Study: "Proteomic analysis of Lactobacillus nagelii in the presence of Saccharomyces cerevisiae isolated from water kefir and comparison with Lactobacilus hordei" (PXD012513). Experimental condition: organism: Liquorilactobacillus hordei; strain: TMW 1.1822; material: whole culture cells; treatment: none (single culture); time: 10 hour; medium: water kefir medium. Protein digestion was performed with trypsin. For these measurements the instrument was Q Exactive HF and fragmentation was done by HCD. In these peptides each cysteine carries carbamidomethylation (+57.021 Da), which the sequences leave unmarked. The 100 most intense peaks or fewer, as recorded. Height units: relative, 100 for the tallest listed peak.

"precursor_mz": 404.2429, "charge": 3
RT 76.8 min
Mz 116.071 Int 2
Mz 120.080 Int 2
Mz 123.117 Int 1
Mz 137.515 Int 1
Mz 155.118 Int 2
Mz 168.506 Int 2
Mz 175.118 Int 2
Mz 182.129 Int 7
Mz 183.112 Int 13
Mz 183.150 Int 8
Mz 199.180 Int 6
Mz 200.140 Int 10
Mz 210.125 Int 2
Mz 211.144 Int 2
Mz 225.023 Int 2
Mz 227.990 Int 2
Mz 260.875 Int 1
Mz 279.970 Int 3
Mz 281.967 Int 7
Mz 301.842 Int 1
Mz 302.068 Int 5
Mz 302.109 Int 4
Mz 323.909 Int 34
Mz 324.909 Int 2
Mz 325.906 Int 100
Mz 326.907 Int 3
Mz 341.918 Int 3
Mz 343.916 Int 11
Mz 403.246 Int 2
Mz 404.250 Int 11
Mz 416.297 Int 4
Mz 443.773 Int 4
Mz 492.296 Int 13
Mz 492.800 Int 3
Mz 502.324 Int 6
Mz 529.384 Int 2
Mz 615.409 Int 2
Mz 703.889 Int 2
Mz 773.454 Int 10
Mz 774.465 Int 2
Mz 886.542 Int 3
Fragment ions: y(1) at 175.118; y(3) at 416.297; y(4) at 529.384; y(6) at 773.454; y(7) at 886.542; y(7)^2 at 443.773; y(8)^2 at 492.296; b(2)-H2O at 210.125; a(2) at 200.140; y(8)^2+i at 492.800
ID: QVPLDELLKR [0.99]
Elemental formula: C54H95N15O16 | Error: -1.0 ppm | Explained intensity: 17% | Bond coverage: 6 of 9 | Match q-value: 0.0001 | Taxon: Liquorilactobacillus hordei | Neutral mass: 1209.707 Da | Order not shown by the fragments: Q1-V2, D5-E6, L8-K9